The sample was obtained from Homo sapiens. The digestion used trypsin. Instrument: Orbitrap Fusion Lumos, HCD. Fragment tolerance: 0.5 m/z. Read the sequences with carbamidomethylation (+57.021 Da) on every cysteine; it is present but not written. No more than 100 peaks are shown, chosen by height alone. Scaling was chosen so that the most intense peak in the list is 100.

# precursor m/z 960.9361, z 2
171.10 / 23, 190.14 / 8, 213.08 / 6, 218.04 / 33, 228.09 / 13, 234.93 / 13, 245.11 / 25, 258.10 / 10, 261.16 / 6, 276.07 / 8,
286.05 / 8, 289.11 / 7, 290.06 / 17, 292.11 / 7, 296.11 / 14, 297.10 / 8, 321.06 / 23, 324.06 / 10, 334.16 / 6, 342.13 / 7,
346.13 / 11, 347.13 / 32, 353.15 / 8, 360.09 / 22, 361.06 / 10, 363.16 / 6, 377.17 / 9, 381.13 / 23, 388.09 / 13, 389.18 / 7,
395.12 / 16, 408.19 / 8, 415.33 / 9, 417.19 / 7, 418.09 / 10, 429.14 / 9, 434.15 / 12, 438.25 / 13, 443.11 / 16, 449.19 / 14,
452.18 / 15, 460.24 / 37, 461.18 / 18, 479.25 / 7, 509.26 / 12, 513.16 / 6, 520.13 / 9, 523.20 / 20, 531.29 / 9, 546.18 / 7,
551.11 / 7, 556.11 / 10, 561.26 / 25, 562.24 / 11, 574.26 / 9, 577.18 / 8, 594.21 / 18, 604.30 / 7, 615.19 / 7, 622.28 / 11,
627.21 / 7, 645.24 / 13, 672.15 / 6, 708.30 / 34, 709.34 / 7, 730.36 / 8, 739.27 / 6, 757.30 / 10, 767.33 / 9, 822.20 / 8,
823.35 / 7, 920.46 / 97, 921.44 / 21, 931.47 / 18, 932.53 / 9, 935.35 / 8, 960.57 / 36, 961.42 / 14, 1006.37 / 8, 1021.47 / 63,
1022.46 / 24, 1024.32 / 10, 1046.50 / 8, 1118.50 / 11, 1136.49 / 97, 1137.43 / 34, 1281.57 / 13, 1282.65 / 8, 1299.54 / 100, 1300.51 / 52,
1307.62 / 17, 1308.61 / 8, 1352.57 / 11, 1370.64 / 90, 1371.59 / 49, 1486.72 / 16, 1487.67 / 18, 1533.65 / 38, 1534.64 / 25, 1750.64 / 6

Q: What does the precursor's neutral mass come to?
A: 1919.858 Da = 2 × (m/z − 1.00728).

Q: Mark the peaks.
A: y11 at 1299.54; y10 at 1136.49; y8 at 920.46; y12 at 1370.64; y9 at 1021.47; y11 M+1 at 1300.51; y12 M+1 at 1371.59; y13 at 1533.65; y4 at 460.24; y10 M+1 at 1137.43; y6 at 708.30; y3 at 347.13; y13 M+1 at 1534.64; y5 at 561.26; y9 M+1 at 1022.46; b2 at 171.10; a4 at 360.09; y8 M+1 at 921.44; a5 at 523.20; a6 at 594.21; y4-NH3 at 443.11; y11-H2O at 1281.57; b3 at 228.09; b4 at 388.09; y10-H2O at 1118.50; b6 at 622.28; y12-H2O at 1352.57; y5 M+1 at 562.24; y2-H2O at 258.10; a7 at 757.30; b7-H2O or y13++ at 767.33; y2 at 276.07; y11-H2O M+1 at 1282.65; y6 M+1 at 709.34; b6-H2O at 604.30; b5 at 551.11; y7 at 823.35; y15 at 1750.64

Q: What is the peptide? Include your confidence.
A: GIGCYAYDTPDFTLAEK
Certainty: firm, 99%

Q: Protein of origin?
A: Nebulin (NEB, P20929), residues 7046 to 7062.

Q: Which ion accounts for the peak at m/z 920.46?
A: The peak at m/z 920.46 belongs to y8, i.e. the last 8 residues (PDFTLAEK), charge 1+.